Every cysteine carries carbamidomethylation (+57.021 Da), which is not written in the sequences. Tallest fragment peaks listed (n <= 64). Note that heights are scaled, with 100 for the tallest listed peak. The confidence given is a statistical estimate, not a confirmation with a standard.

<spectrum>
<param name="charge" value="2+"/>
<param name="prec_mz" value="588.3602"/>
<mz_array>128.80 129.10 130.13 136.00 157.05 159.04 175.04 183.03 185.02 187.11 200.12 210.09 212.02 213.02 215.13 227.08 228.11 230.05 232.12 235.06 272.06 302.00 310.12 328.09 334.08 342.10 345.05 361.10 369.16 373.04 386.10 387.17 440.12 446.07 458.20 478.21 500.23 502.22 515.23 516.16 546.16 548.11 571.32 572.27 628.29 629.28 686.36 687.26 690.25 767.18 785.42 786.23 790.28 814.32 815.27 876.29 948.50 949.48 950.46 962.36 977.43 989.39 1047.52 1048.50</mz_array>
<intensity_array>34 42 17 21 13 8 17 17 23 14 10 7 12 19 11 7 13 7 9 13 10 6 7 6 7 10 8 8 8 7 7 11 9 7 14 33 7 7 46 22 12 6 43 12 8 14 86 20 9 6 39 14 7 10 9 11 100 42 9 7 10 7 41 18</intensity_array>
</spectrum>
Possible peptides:
1. KVYVDILLGR 99%
Monoisotopic mass: 1174.7074 Da | Mass error: -1.3 ppm | Backbone bonds with an ion: 9 of 9 | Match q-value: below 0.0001 | From protein: Phosphate-binding protein (Tery_3534, Q10YQ2) | Neutral mass: 1174.706 Da | Order taken from the database: none
Fragment ions: 136.00 = immonium Y, 157.05 = y1-H2O, 175.04 = y1, 200.12 = a2, 210.09 = b2-H2O, 215.13 = y2-NH3, 228.11 = b2, 232.12 = y2, 328.09 = y3-NH3, 345.05 = y3, 373.04 = b3-H2O, 458.20 = y4, 515.23 = y9-H2O 2+, 571.32 = y5, 572.27 = y5 isotope, 686.36 = y6, 687.26 = y6 isotope, 785.42 = y7, 786.23 = y7 isotope, 814.32 = b7-NH3, 948.50 = y8, 949.48 = y8 isotope, 1047.52 = y9, 1048.50 = y9 isotope

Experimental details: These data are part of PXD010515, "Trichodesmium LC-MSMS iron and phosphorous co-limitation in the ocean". Sample origin: Trichodesmium erythraeum IMS101. Experimental condition: strain: IMS101. Proteolysis: trypsin. Acquisition instrument: Orbitrap Fusion. MS2 resolution: low (0.5 m/z tolerance).